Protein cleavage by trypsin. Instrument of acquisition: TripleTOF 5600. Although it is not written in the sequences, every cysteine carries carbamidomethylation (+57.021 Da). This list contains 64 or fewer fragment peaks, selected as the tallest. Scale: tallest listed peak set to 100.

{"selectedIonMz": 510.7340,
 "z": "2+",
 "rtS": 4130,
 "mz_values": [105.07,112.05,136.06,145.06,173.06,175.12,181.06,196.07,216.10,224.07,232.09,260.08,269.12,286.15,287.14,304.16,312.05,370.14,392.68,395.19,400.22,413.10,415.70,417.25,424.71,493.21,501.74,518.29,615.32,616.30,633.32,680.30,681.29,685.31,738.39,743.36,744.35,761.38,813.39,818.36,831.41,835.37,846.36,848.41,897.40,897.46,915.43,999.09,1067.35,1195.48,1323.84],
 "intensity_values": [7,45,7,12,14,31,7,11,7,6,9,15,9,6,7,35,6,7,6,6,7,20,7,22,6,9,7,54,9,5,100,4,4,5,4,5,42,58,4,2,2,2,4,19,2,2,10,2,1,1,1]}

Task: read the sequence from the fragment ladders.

From precursor m/z 510.7340 and charge 2+, the neutral mass comes to 1019.453 Da.

y series, read from the C-terminus, beginning at water plus a proton (19.018):
y1 175.12: +156.10 = R
y2 304.16: +129.04 = E
y3 417.25: +113.09 = L/I
y4 518.29: +101.04 = T
y5 633.32: +115.03 = D
y6 761.38: +128.06 = Q
y7 848.41: +87.03 = S
From: last y ion; to: whole peptide (MH+); difference: 172.05 = a gap, perhaps D + G

b series, read from the N-terminus, beginning at a proton (1.007):
b2 173.06: +172.05 = a gap, perhaps D + G
b3 260.08: +87.02 = S
b 846.36: +586.28 = a gap of unknown composition
Delta mass, final b ion to full peptide (MH+ minus water): 156.09 = R

Partial sequence: [172.05]SQDTLER. I and L are not distinguished.

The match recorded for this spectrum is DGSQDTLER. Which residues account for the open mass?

Gap 172.05 -> DG (172.048)
Its calculated mass is 1019.452 Da, and the precursor gives 1019.453.

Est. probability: 0.99
Peak assignments:
175.12  y1
304.16  y2
417.25  y3
518.29  y4
633.32  y5
761.38  y6
848.41  y7
424.71  y7++
173.06  b2
260.08  b3
846.36  b8
286.15  y2-H2O
287.14  y2-NH3
400.22  y3-NH3
615.32  y5-H2O
616.30  y5-NH3
743.36  y6-H2O
744.35  y6-NH3
415.70  y7-H2O++
370.14  b4-H2O
145.06  a2
232.09  a3
501.74  precursor-H2O++